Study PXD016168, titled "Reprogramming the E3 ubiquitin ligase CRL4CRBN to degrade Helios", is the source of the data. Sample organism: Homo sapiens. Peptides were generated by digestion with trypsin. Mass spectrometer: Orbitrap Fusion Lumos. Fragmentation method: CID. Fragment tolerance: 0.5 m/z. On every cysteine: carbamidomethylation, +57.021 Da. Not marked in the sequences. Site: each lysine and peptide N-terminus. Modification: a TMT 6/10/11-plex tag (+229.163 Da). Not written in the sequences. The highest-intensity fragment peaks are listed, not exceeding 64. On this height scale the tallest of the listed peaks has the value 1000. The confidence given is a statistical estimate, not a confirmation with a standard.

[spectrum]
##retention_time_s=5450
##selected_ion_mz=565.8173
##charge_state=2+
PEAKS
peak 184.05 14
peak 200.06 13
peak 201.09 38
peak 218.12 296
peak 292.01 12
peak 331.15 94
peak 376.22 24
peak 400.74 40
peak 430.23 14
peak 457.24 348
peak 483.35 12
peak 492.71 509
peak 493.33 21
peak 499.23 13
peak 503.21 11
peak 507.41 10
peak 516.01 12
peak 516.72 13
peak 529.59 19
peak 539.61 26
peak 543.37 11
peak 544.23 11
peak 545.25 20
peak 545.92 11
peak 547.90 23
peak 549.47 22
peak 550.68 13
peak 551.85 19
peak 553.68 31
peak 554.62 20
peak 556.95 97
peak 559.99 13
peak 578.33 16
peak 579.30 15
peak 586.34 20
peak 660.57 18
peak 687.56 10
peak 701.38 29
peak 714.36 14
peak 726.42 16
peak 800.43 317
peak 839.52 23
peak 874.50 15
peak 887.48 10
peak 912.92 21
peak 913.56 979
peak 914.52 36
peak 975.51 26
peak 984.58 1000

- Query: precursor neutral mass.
  (m/z − 1.00728) × 2 = 1129.620 Da.

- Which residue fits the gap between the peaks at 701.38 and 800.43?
  Measured gap 99.05 versus residue mass 99.07: a match to valine (V).

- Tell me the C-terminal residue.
  Q (glutamine).

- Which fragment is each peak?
  y2: 218.12
y3: 331.15
y5: 545.25
b2: 457.24
b4: 701.38
b5: 800.43
b6: 913.56
b7: 984.58
y2-NH3: 201.09
parent-H2O^2: 556.95
b6 13C: 914.52

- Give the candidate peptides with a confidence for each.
  - NIEDVIAQ	confident